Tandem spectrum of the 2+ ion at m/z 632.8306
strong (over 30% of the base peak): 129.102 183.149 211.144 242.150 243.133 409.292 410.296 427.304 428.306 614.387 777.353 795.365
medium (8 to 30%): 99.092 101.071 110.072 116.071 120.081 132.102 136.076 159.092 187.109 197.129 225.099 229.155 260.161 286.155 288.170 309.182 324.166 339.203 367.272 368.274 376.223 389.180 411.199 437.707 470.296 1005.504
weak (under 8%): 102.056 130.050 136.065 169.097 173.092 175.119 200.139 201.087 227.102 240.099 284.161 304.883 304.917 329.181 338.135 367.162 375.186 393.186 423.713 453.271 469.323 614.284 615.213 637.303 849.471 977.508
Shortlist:
1. SHVSPEGTPIQL | 99%
Bond coverage: 6 of 11 | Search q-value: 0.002 | Measured neutral mass: 1263.647 Da
Explained peaks: 242.15 = y2-18, 243.13 = y2-17, 795.37 = b8, 777.35 = b8-18, 260.16 = y2, 101.07 = imm. Q, 339.20 = internal-PIQ, 110.07 = imm. H, 225.10 = b2, 324.17 = b3, 411.20 = b4, 389.18 = b8-18^2, 437.71 = b9-18^2, 1005.50 = b10, 470.30 = y4, 132.10 = y1, 102.06 = imm. E, 453.27 = y4-17, 977.51 = a10, 284.16 = internal-VSP, 393.19 = b4-18

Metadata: The sample derives from Hermetia illucens. Sample details: material: whole larvae; time: fifth-instar larvae, 24 h after challenge; treatment: untreated control; extract: 8 M urea lysate, ultrafiltration filtrate (peptides). Undigested sample; no protease applied. The instrument in this experiment was Q Exactive HF-X; ions were fragmented by HCD.